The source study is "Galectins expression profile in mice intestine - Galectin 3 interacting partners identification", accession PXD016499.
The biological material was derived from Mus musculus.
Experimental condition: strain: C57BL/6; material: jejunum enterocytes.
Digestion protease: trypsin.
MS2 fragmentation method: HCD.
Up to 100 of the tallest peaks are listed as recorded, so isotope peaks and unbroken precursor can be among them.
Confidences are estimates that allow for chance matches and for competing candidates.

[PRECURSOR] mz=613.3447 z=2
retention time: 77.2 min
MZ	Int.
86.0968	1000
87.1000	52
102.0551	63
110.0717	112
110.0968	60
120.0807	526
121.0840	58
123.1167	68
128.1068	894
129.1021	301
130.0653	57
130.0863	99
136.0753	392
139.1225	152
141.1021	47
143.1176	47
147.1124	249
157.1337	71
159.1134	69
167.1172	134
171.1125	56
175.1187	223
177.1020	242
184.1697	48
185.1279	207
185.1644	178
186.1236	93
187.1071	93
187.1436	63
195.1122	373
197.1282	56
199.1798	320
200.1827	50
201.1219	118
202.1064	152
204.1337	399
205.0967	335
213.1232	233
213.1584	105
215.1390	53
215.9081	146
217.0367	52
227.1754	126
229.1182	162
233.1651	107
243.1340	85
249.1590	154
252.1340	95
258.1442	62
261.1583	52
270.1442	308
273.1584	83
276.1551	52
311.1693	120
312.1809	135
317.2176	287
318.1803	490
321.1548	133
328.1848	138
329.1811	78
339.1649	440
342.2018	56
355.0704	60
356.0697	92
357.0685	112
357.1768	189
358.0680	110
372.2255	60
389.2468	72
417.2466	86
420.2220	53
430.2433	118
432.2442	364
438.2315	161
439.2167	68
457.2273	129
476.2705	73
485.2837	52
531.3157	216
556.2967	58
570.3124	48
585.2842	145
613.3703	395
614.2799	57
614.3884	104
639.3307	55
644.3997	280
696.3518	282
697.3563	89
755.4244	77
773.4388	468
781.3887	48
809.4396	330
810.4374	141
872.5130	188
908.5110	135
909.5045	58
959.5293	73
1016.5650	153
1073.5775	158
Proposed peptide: GFLVIGYSLEK
Confidence: very high
Formula: C59H92N12O16 | Share of listed intensity explained: 31% | Bonds covered: 8 of 10 | Source protein: Lipopolysaccharide-responsive and beige-like anchor protein (Lrba, Q9ESE1) | Protein positions: 524-534 | Taxon: Mus musculus | Neutral mass: 1224.675 Da | Stretches of unproven order: G1-F2, S8-L9
Peaks accounted for: 147.1124 [y1], 276.1551 [y2], 476.2705 [y4], 639.3307 [y5], 696.3518 [y6], 809.4396 [y7], 908.5110 [y8], 205.0967 [b2], 318.1803 [b3], 417.2466 [b4], 129.1021 [y1-H2O], 130.0863 [y1-NH3], 258.1442 [y2-H2O], 177.1020 [a2], 86.0968 [immonium L/I], 102.0551 [immonium E], 120.0807 [immonium F], 136.0753 [immonium Y], 87.1000 [immonium L/I isotope], 121.0840 [immonium F isotope], 697.3563 [y6 isotope], 810.4374 [y7 isotope]